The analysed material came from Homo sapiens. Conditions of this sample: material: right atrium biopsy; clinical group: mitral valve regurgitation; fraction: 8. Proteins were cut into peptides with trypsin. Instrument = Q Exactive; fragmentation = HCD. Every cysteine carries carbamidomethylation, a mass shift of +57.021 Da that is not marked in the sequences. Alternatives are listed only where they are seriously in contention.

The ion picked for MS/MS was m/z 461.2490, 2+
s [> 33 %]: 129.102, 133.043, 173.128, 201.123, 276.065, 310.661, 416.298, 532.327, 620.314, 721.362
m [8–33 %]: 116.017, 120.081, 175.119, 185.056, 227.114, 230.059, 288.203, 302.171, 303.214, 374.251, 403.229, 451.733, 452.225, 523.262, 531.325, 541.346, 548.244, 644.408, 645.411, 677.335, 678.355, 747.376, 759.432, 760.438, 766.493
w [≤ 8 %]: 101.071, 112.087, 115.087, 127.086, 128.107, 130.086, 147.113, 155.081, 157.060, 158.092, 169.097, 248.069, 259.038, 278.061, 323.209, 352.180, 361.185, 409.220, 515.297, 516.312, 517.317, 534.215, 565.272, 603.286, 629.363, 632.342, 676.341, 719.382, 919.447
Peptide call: SRLW[+31.9898]TAR
Match confidence: 0.40
Assigned peaks: 112.09 -> Imm-R-NH3, 158.09 -> y1-NH3, 175.12 -> y1, 227.11 -> b2-NH3, 409.22 -> y6-NH3^2, 548.24 -> y4-NH3, 565.27 -> y4, 676.34 -> b5, 678.36 -> y5, 719.38 -> a6, 747.38 -> b6